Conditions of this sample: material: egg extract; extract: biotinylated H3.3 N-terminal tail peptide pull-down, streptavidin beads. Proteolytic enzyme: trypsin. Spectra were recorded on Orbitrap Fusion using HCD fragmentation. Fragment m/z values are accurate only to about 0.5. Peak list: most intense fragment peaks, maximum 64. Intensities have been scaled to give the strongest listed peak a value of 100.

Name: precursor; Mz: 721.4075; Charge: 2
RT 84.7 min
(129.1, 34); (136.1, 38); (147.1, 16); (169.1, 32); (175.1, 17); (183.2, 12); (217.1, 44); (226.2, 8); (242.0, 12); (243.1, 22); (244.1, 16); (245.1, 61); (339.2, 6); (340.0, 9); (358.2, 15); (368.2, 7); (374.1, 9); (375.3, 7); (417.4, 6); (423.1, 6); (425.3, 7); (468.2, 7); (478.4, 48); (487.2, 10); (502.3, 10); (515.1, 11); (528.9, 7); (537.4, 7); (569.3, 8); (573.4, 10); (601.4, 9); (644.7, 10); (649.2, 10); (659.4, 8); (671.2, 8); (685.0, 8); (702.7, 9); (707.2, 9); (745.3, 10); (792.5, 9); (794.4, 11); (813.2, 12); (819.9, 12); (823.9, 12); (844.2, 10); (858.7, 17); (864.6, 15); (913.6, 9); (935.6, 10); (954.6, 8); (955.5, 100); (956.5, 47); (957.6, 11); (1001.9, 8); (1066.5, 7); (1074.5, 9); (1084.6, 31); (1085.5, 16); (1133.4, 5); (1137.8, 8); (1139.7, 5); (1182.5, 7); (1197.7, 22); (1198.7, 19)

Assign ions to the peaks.
y1+ +R = 175.1; y4+ +TLL = 502.3; y6+ +QD = 745.3; y8+ +PL = 955.5; y8++ = 478.4; y9+ +E = 1084.6; y10+ +I = 1197.7; b2+ +LM = 245.1; b3+ +I = 358.2; b4+ +E = 487.2; y9-H2O+ = 1066.5; a2+ = 217.1; y8+ isotope = 956.5; y9+ isotope = 1085.5; y10+ isotope = 1198.7

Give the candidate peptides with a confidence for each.
LMIEPLQDTLLR, 0.99